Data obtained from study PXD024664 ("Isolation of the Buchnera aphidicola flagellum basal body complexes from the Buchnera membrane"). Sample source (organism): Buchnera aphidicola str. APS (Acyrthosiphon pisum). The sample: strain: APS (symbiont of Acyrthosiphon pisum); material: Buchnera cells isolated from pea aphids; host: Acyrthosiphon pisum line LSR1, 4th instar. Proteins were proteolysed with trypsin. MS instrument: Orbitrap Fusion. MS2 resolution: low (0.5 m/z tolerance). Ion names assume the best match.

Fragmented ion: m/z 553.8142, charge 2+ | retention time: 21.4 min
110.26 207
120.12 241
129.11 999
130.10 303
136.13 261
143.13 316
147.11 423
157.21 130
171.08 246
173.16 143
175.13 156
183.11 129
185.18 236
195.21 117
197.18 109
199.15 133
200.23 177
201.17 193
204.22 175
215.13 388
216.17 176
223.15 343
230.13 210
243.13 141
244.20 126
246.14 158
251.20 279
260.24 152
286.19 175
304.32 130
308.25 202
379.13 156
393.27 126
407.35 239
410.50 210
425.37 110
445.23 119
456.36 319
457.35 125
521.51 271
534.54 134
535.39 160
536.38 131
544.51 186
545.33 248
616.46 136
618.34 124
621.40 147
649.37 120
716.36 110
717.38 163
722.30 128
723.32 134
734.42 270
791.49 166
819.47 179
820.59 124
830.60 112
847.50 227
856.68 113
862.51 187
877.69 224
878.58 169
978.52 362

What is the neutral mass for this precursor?
A neutral mass of 1105.614 Da follows from (m/z − 1.00728) × 2.

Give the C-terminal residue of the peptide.
It is lysine (K).

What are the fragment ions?
y1 +K 147.11, y2 +I 260.24, y5 +ENI 616.46, y8 +TNF 978.52, b2 +KT 230.13, b6 734.42, b7 +I 847.50, y1-18 129.11, b6-18 716.36, b6-17 717.38, a7 819.47, imm(F) 120.12

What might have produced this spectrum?
KTNFENIIK, 99%

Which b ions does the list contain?
b2, b6 and b7.

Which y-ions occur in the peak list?
y1, y2, y5 and y8.

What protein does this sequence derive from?
Dihydrolipoyllysine-residue succinyltransferase component of 2-oxoglutarate dehydrogenase complex (sucB, P57389), residues 153 to 161.

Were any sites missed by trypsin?
No cut occurred after K1, so the count is 1.